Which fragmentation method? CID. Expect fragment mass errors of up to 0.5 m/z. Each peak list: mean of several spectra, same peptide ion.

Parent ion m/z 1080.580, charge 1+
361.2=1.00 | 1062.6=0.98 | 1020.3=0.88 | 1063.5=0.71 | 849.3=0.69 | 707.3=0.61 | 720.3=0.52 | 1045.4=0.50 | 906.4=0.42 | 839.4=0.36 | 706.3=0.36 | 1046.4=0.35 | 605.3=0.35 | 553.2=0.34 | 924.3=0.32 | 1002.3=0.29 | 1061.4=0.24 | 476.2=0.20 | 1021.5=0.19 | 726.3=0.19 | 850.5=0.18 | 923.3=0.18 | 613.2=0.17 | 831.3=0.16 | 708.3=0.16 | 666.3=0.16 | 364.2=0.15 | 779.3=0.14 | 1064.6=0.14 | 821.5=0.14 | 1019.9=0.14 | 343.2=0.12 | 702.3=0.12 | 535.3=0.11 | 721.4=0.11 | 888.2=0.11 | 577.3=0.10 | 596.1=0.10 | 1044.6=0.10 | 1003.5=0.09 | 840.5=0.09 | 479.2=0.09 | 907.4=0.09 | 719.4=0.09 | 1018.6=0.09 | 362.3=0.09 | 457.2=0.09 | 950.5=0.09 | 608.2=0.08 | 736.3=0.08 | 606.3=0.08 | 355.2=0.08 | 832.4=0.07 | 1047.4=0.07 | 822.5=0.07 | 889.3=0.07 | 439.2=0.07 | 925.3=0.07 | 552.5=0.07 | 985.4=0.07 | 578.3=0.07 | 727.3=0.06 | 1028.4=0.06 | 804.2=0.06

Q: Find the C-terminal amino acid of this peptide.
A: Arginine, symbol R.

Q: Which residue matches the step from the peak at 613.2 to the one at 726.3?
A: Difference 113.1, in line with leucine or isoleucine (L/I) (residue mass 113.1).

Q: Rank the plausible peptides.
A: LQLLHDEGR
Match confidence: secure
Other possibilities: none

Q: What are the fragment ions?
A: 361.2 (y3), 362.3 (y3+i), 476.2 (y4), 577.3 (a5), 605.3 (b5), 606.3 (b5+i), 613.2 (y5), 702.3 (b6-18), 720.3 (b6), 721.4 (b6+i), 726.3 (y6), 727.3 (y6+i), 831.3 (b7-18), 832.4 (b7-18+i), 839.4 (y7), 840.5 (y7+i), 849.3 (b7), 906.4 (b8), 907.4 (b8+i), 1062.6 (precursor-18)

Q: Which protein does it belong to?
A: Protein YciI (yciI, P0AB55), residues 28 to 36.

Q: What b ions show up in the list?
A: b5, b6, b7 and b8.

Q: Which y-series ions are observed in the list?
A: y3, y4, y5, y6 and y7.

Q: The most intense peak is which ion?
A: m/z 361.2 is identified as y3, representing the last 3 residues (EGR), charge 1+.